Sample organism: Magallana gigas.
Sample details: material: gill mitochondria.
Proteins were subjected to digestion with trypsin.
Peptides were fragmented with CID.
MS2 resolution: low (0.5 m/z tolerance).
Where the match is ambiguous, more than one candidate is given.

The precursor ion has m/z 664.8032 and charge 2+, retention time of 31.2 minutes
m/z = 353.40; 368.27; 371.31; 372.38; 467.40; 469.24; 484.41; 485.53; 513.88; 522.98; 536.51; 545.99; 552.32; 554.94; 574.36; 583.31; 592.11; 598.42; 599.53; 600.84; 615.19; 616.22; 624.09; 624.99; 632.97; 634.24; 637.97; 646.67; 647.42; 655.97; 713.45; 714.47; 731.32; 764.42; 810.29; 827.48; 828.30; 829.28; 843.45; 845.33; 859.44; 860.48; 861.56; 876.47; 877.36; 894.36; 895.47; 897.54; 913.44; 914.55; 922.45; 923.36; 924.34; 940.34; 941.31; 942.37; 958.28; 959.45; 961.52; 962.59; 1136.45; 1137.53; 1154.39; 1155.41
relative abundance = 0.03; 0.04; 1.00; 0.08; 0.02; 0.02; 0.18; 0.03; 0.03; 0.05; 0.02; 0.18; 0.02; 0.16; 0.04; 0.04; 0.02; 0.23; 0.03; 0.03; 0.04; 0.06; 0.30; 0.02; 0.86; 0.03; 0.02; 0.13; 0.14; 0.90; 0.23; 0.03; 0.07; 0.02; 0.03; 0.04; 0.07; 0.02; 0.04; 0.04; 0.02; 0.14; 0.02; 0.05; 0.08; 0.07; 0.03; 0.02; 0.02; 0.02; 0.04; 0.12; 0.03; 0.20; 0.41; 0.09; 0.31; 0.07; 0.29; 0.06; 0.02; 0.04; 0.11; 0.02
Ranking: {"YGM[Oxidation]TM[Oxidation]DNLPVR": "very high, 99%"}
Molecular formula: C55H89N15O19S2
Monoisotopic mass: 1327.5901 Da
Precursor mass error: +1.3 ppm
Backbone bonds with an ion: 9 of 10
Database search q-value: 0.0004
Species: Magallana gigas
Order not fixed by the main ion series: P9-V10
Annotation: y3 371.31; p-H2O^2 655.97; b8-NH3 941.31; b8 958.28; y8 961.52; y6 713.45; y5 598.42; b8-H2O 940.34; y9-H2O^2 545.99; y4 484.41; y9^2 554.94; y7 860.48; b10 1154.39; b8-NH3 isotope 942.37; y3 isotope 372.38; b6 731.32; b7-NH3 828.30; b8 isotope 959.45; b5 616.22; y8 isotope 962.59; b3 368.27; b10-NH3 1137.53; y10^2 583.31; b7 845.33; y7-NH3 843.45; y6 isotope 714.47; y4 isotope 485.53; y5 isotope 599.53; b10 isotope 1155.41; y7 isotope 861.56; b4 469.24; y4-NH3 467.40; b10-H2O 1136.45; b7-NH3 isotope 829.28